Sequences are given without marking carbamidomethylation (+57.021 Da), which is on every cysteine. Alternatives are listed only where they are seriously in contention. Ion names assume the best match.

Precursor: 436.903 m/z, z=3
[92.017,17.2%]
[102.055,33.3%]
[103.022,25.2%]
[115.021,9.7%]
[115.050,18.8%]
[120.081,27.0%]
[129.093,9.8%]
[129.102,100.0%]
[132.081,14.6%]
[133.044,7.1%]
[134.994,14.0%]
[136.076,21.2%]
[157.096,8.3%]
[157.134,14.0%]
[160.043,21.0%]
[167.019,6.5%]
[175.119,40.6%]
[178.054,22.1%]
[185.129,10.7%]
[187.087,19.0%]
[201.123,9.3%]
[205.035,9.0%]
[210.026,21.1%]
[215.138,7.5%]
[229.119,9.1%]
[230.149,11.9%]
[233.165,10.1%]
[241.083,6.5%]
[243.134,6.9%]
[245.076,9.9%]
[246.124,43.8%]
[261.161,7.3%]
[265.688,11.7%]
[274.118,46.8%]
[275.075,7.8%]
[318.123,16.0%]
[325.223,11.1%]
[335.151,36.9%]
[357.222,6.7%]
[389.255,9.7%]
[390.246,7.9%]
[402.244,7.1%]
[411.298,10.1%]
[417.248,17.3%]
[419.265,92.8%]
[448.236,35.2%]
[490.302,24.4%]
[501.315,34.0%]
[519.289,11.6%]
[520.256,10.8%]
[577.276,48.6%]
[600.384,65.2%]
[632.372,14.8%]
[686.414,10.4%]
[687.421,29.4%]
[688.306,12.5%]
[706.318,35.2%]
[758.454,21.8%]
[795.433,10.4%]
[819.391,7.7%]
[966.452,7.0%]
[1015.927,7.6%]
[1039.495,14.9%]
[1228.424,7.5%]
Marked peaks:
- 175.119: y1
- 335.151: y2
- 448.236: y3
- 577.276: y4
- 706.318: y5
- 230.149: b2
- 490.302: b4
- 318.123: y2-NH3
- 688.306: y5-H2O
- 325.223: b3-H2O
- 389.255: KLF internal
- 102.055: E immonium
- 120.081: F immonium
- 133.044: C(cam) immonium
Putative IDs:
#1 TKLFIEEICR (99%)
Monoisotopic mass: 1307.6908 Da; Intensity explained: 27%; Neutral mass: 1307.687 Da

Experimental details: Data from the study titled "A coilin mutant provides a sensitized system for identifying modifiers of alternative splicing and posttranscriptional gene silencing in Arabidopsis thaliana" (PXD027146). Species of origin: Arabidopsis thaliana. Sample conditions: strain: Col-0; material: seedlings; time: 2 weeks old. The digestion used trypsin. Fragment spectra were generated by HCD and measured on Q Exactive.